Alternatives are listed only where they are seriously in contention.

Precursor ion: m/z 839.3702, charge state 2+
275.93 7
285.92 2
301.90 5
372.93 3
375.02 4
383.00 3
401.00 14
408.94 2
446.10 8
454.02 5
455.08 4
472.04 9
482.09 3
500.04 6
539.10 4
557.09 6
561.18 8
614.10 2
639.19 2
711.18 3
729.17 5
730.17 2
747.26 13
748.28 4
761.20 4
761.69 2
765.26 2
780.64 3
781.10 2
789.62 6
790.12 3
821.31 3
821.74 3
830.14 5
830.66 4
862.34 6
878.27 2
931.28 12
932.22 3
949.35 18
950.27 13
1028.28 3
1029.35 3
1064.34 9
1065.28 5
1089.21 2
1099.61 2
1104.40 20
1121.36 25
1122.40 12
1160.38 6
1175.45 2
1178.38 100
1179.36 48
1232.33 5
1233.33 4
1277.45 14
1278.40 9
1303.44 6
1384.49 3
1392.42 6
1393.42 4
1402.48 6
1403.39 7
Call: VGEDVGGDSDWDAVTR (0.99)
Modifications: none
Calculated monoisotopic mass: 1676.7278 Da
Backbone bonds with an ion: 13 of 15
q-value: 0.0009
Peptide ends: one end was not made by the enzyme
Order taken from the database: V1-G2, T15-R16
Labelled peaks:
- y2+, 275.93
- b3+, 285.92
- y3+, 375.02
- b4-H2O+, 383.00
- b4+, 401.00
- y4+, 446.10
- a5+, 472.04
- b5-H2O+, 482.09
- b5+, 500.04
- b6-H2O+, 539.10
- b6+, 557.09
- y5+, 561.18
- b7+, 614.10
- y12++, 639.19
- b8-H2O+, 711.18
- b8+, 729.17
- y6+, 747.26
- y6+ M+1, 748.28
- y14++, 761.20
- y7+, 862.34
- b10+, 931.28
- y8+, 949.35
- y8+ M+1, 950.27
- y9+, 1064.34
- y9+ M+1, 1065.28
- y10-NH3+, 1104.40
- y10+, 1121.36
- y10+ M+1, 1122.40
- y11-H2O+, 1160.38
- y11+, 1178.38
- y11+ M+1, 1179.36
- b12+, 1232.33
- b12+ M+1, 1233.33
- y12+, 1277.45
- y12+ M+1, 1278.40
- b13+, 1303.44
- b14-H2O+, 1384.49
- y13+, 1392.42
- y13+ M+1, 1393.42
- b14+, 1402.48

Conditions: The origin of the sample is Rhizobium cf. leguminosarum. Sample details: material: whole cell lysate; treatment: sulfoquinovose. The digest was prepared with trypsin. Spectra were recorded on LTQ Orbitrap Elite using CID fragmentation. Expect fragment mass errors of up to 0.5 m/z.